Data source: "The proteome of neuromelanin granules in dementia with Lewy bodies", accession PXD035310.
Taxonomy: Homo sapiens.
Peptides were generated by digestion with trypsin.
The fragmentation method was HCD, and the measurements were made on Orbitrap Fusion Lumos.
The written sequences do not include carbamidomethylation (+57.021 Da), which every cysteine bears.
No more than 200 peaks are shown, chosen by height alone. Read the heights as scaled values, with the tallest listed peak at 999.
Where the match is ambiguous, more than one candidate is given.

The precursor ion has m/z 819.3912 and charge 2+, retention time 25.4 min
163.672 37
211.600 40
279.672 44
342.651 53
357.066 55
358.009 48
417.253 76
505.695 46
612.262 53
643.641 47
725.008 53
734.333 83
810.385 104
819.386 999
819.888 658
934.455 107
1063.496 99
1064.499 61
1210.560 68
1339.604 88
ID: LGQEFEETTADNRK
Probability: 0.90
Calculated mass: 1636.7693 Da | Explained intensity: 83% | Protein match: Myelin P2 protein (PMP2, P02689) | Position in protein: 67-80 | Species: Homo sapiens | Precursor neutral mass: 1636.768 Da | Residues the ladder does not order: L1-G2, E7-D11, N12-K14
Explained peaks: 819.386 [parent²⁺], 819.888 [parent²⁺+i], 934.455 [y8], 810.385 [parent-H2O²⁺], 1063.496 [y9], 1339.604 [y11], 734.333 [y12²⁺], 417.253 [y3], 1210.560 [y10], 1064.499 [y9+i]